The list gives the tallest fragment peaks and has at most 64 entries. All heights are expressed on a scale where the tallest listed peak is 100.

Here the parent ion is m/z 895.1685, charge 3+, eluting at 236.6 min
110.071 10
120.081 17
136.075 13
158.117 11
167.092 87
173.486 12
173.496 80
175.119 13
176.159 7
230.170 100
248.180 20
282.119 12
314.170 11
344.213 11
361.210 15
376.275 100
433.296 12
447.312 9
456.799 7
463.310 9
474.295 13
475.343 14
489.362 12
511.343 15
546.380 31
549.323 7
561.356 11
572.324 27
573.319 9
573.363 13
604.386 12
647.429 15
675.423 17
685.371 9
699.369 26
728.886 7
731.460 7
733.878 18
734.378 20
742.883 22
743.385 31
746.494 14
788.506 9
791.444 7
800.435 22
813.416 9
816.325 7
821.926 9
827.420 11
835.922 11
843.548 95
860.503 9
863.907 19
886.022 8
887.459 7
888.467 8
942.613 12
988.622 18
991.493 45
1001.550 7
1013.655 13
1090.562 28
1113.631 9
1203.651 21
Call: (+229.16)-MLVSSEDVLH(+57.02)SWAVPSLGLK(+229.16) 90%
PTMs: a TMT 6/10/11-plex tag on the N-terminus, carbamidomethylation on H10 and a TMT 6/10/11-plex tag on K20 | Formula: C116[13C]8H201N27[15N]2O34S | Monoisotopic mass: 2682.4821 Da | Backbone bonds with an ion: 15 of 19 | Precursor neutral mass: 2682.484 Da
Labelled peaks:
mz,ion
110.071,imm H
230.170,tag ion
361.210,b1
376.275,y1
474.295,b2
489.362,y2
546.380,y3
573.363,b3
699.369,b10²⁺
733.878,b11-H2O²⁺
734.378,b11-H2O²⁺ iso1
742.883,b11²⁺
743.385,b11²⁺ iso1
746.494,y5
835.922,b12²⁺
843.548,y6
942.613,y7
991.493,b7
1013.655,y8
1090.562,b8
1203.651,b9

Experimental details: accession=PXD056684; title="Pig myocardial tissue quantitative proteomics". The sample was prepared from Sus scrofa domesticus. The sample: strain: Large White; material: myocardial tissue. The digestion used trypsin. Mass spectrometer: Orbitrap Fusion. Fragmentation method: HCD.